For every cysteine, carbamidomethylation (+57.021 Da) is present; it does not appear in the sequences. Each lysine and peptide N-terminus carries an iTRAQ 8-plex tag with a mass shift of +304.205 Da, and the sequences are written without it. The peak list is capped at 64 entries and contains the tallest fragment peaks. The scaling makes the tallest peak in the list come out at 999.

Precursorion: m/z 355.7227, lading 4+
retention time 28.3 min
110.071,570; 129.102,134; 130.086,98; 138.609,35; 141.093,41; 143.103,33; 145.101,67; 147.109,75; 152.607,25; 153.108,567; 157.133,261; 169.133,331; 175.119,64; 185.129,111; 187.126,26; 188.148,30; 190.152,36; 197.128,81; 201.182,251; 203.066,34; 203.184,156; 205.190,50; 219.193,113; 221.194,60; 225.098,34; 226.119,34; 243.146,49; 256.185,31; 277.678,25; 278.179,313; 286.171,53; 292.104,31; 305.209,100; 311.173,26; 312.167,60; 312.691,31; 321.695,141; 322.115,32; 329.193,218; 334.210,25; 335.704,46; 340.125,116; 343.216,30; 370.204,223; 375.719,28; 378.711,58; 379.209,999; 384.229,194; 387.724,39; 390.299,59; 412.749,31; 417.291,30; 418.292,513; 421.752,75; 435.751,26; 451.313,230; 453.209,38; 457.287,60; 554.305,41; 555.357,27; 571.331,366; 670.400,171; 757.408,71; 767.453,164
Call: IHSDIVK
Estimated probability: 95%
Modified residues: only the fixed ones
Elemental formula: C50[13C]14H110N16[15N]2O17
Theoretical neutral mass: 1418.8707 Da
Bond coverage: 6 of 6
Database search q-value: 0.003
Measured neutral mass: 1418.862 Da
Assignments: {"y1": 451.31, "b1": 418.29, "b2": 555.36, "b2 2+": 278.18, "b3 2+": 321.70, "b4": 757.41, "b4 2+": 379.21, "b5 2+": 435.75, "b3-H2O 2+": 312.69, "b4-H2O 2+": 370.20, "a1": 390.30, "int HSD-H2O": 322.12, "int HSD": 340.13, "int HSDI": 453.21, "immonium H": 110.07, "intact tag": 305.21}

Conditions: The sample was sourced from Capra hircus. Sample conditions: strain: Anhui white goat; material: ovary; itraq mix: prepubertal and pubertal ovaries. The proteins had been digested by trypsin. Instrument: Q Exactive HF.